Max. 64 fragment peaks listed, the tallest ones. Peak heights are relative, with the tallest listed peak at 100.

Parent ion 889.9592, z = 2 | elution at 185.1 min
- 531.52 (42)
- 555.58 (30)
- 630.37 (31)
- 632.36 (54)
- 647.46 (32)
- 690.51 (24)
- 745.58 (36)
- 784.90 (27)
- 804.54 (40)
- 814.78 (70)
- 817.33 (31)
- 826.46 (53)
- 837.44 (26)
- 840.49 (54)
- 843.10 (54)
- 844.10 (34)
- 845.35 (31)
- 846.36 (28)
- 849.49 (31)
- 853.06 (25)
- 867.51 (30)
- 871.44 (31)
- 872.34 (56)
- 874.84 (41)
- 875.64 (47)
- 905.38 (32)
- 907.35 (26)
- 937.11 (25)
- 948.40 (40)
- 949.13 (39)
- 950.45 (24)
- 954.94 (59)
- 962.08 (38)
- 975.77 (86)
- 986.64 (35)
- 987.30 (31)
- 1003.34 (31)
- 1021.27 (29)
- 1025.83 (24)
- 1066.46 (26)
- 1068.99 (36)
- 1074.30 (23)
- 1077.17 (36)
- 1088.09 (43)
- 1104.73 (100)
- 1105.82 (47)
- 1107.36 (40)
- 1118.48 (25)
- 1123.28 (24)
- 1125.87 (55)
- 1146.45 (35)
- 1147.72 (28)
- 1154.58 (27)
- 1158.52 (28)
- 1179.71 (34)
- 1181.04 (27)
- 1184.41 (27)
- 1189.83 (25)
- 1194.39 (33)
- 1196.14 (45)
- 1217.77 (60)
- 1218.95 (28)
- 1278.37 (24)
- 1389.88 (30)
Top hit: IYDGLLETEITEVQR (prob. 0.99)
Chemical formula: C78H127N19O28
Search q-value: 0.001
Measured neutral mass: 1777.904 Da
Order taken from the database: I1-L5, E12-R15
Fragment matches:
- 531.52 (42) y4
- 555.58 (30) unknown
- 630.37 (31) unknown
- 632.36 (54) y5
- 647.46 (32) unknown
- 690.51 (24) unknown
- 745.58 (36) y6
- 784.90 (27) unknown
- 804.54 (40) b7
- 814.78 (70) unknown
- 817.33 (31) unknown
- 826.46 (53) unknown
- 837.44 (26) unknown
- 840.49 (54) unknown
- 843.10 (54) unknown
- 844.10 (34) unknown
- 845.35 (31) unknown
- 846.36 (28) unknown
- 849.49 (31) unknown
- 853.06 (25) unknown
- 867.51 (30) unknown
- 871.44 (31) unknown
- 872.34 (56) unknown
- 874.84 (41) y7
- 875.64 (47) unknown
- 905.38 (32) unknown
- 907.35 (26) unknown
- 937.11 (25) unknown
- 948.40 (40) unknown
- 949.13 (39) unknown
- 950.45 (24) unknown
- 954.94 (59) unknown
- 962.08 (38) unknown
- 975.77 (86) y8
- 986.64 (35) unknown
- 987.30 (31) unknown
- 1003.34 (31) unknown
- 1021.27 (29) unknown
- 1025.83 (24) unknown
- 1066.46 (26) unknown
- 1068.99 (36) unknown
- 1074.30 (23) unknown
- 1077.17 (36) unknown
- 1088.09 (43) unknown
- 1104.73 (100) y9
- 1105.82 (47) y9 13C
- 1107.36 (40) unknown
- 1118.48 (25) unknown
- 1123.28 (24) unknown
- 1125.87 (55) unknown
- 1146.45 (35) unknown
- 1147.72 (28) b10
- 1154.58 (27) unknown
- 1158.52 (28) unknown
- 1179.71 (34) unknown
- 1181.04 (27) unknown
- 1184.41 (27) unknown
- 1189.83 (25) unknown
- 1194.39 (33) unknown
- 1196.14 (45) unknown
- 1217.77 (60) y10
- 1218.95 (28) y10 13C
- 1278.37 (24) unknown
- 1389.88 (30) unknown

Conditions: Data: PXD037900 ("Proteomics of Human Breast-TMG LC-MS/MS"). Sample conditions: organism: Homo sapiens; material: decellularized breast tissue extracellular matrix; method: nanoLC-MS/MS, LTQ-Orbitrap Elite. The digest was prepared with trypsin. Fragmentation by CID. Fragments were measured at unit resolution, so match them within 0.5 m/z.